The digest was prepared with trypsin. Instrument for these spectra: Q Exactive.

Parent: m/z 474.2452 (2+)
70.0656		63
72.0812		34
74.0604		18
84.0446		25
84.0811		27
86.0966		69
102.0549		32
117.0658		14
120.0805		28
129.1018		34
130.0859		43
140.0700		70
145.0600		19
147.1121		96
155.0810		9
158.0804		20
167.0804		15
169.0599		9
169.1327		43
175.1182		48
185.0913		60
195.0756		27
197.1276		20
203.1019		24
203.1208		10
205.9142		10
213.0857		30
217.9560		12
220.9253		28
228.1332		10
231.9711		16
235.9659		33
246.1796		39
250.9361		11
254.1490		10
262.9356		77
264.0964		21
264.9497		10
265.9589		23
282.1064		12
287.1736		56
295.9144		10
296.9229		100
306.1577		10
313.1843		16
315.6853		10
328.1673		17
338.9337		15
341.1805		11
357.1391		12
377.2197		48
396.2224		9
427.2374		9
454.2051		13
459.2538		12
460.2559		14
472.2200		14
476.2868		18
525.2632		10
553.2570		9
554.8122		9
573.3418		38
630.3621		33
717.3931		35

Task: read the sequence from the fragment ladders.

The 2+ precursor ion, m/z 474.2452, has neutral mass 946.476 Da.

y series (read from the C-terminus; start 19.018, water plus a proton):
y1 147.1121: +128.0943 = K
y2 246.1796: +99.0675 = V
y3 377.2197: +131.0401 = M
y4 476.2868: +99.0671 = V
y5 573.3418: +97.0550 = P
y6 630.3621: +57.0203 = G
y7 717.3931: +87.0310 = S
What remains between the final y ion and the whole peptide (MH+)? 230.09 = a gap that may be E + T, or M + V (this step gives no order)

Putting the steps together: [230.09 Da]SGPVMVK. This is not a full sequence.

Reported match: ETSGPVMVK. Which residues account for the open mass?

230.09 = ET (calculated 230.090)
Whole peptide: calculated 946.479 Da, measured 946.476.

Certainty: 0.99
Identified fragments: 147.1121 [y1 +K]; 246.1796 [y2 +V]; 377.2197 [y3 +M]; 476.2868 [y4 +V]; 573.3418 [y5 +P]; 287.1736 [y5^2]; 630.3621 [y6 +G]; 315.6853 [y6^2]; 717.3931 [y7 +S]; 129.1018 [y1-H2O]; 130.0859 [y1-NH3]; 213.0857 [b2-H2O]; 357.1391 [b4-H2O]; 553.2570 [b6-H2O]; 102.0549 [a1]; 203.1019 [a2]; 254.1490 [internal-GPV]; 328.1673 [internal-PVM]; 341.1805 [internal-SGPV]; 427.2374 [internal-PVMV]; 70.0656 [imm(P)]; 72.0812 [imm(V)]; 74.0604 [imm(T)]; 84.0446 [imm(E-H2O)]; 84.0811 [imm(K-NH3)]